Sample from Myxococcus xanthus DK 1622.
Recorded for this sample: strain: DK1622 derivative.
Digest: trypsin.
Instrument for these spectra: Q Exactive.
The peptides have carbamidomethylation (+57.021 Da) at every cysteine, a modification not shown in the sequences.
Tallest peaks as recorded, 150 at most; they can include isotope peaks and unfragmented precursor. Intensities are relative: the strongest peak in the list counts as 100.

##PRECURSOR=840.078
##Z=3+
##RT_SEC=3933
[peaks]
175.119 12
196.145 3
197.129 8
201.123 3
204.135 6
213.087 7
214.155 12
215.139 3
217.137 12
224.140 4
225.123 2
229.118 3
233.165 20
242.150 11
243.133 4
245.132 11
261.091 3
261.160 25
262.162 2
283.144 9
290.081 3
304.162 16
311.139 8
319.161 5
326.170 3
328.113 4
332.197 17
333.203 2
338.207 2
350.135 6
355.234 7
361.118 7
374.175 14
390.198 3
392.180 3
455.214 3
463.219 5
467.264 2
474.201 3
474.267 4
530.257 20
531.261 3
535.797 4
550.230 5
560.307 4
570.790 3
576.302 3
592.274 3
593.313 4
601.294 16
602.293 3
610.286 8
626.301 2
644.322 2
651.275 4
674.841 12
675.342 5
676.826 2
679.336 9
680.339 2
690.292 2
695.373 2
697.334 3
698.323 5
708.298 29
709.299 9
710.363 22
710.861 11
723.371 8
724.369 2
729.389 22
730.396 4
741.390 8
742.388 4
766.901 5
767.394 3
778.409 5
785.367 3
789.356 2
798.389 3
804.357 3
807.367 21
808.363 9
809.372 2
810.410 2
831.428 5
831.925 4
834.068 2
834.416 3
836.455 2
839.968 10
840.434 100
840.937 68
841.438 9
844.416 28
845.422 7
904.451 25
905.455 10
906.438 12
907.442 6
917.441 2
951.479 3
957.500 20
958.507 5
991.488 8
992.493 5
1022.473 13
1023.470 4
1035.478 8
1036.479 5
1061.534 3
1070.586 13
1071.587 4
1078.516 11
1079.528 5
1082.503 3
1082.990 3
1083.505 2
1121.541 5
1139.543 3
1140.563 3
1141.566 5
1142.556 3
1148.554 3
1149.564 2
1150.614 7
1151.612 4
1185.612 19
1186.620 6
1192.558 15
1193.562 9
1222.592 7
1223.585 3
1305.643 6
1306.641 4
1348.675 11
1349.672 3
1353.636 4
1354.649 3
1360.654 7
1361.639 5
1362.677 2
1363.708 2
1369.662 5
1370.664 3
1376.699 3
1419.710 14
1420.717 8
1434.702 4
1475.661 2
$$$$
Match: QLICEALSKDPDIEVVGTCADGK (secure)
Mods: only the fixed ones
Chemical formula: C105H176N28O39S2
Monoisotopic mass: 2517.2091 Da
Intensity explained: 21%
Backbone bonds with an ion: 14 of 22
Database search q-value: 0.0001
Protein: Protein-glutamate methylesterase/protein-glutamine glutaminase 2 (cheB2, Q1D225)
Position in protein: 18-40
Peak identities:
ion	m/z
y2	204.135
a2	214.155
b2-18	224.140
b2-17	225.123
b2	242.150
y3	319.161
internal PDI	326.170
internal DPD	328.113
b3-17	338.207
b3	355.234
internal CEA	361.118
y4	390.198
internal PDIE	455.214
internal ICEA	474.201
y5	550.230
b10-18(2+)	570.790
b5-18	626.301
y6	651.275
b12-18(2+)	676.826
y7-18	690.292
b6-18	697.334
b6-17	698.323
y7	708.298
y7 13C	709.299
y8-18	789.356
b14-17(2+)	798.389
y8	807.367
y8 13C	808.363
y8 13C2	809.372
p-18(3+)	834.068
y9	906.438
y9 13C	907.442
y10	1035.478
y10 13C	1036.479
y20(2+)	1082.503
b10-18	1140.563
b10-17	1141.566
y11	1148.554
y11 13C	1149.564
b12-17	1353.636
b12-17 13C	1354.649
y13	1360.654
y14	1475.661